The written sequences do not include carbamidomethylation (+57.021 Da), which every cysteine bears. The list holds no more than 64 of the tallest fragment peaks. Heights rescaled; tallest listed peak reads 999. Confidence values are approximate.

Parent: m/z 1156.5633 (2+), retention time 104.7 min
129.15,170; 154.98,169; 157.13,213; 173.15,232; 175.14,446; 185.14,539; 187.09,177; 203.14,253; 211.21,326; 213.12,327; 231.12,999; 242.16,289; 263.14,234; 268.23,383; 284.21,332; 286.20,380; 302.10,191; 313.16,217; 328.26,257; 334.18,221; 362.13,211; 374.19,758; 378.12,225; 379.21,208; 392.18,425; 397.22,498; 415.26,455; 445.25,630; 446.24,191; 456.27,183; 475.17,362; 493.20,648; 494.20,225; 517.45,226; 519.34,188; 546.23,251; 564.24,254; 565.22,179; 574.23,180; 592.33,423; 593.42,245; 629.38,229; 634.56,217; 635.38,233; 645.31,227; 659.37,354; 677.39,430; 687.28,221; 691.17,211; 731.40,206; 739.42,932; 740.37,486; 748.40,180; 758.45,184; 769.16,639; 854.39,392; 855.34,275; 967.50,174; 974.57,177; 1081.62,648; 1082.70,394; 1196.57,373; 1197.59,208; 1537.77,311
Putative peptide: LATEFDVPGSVDNIDFFAGAAR, probability 0.99
Calculated mass: 2311.1121 Da
Precursor error: -0.0 ppm
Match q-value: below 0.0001
Assigned peaks:
* 157.13 = a2 or y1-H2O
* 175.14 = y1
* 185.14 = b2
* 268.23 = b3-H2O
* 286.20 = b3
* 374.19 = y4
* 397.22 = b4-H2O
* 415.26 = b4
* 445.25 = y5
* 446.24 = y5+i
* 574.23 = y6-H2O
* 592.33 = y6
* 659.37 = b6-H2O
* 677.39 = b6
* 739.42 = y7
* 740.37 = y7+i
* 748.40 = a7
* 758.45 = b7-H2O
* 769.16 = y15²⁺
* 854.39 = y8
* 855.34 = y8+i
* 967.50 = y9
* 1081.62 = y10
* 1082.70 = y10+i
* 1196.57 = y11
* 1197.59 = y11+i

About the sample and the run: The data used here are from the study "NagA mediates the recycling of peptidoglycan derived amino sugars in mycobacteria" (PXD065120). The material is from Mycolicibacterium smegmatis. Proteolysis: trypsin. Data acquired on Orbitrap Fusion. Fragments were measured at unit resolution, so match them within 0.5 m/z.